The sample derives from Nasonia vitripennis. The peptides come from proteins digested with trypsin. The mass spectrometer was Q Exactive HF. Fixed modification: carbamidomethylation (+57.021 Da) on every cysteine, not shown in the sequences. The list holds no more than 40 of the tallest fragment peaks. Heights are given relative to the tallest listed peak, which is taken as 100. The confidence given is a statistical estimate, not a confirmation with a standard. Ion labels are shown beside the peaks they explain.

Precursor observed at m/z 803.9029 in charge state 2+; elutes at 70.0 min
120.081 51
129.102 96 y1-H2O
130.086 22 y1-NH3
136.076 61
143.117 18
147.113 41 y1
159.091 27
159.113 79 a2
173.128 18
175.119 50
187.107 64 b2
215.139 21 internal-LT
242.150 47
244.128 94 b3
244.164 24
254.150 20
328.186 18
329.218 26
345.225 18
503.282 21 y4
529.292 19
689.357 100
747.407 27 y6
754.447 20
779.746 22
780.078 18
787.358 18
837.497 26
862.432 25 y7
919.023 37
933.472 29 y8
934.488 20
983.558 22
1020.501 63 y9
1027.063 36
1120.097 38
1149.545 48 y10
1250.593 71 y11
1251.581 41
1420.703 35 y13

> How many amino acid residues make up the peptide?
Residue count: 15.

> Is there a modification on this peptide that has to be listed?
No modifications to list.

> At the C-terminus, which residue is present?
Lysine, symbol K.

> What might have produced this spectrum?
{"SVGLTESADLMNLEK": "confident, 99%"}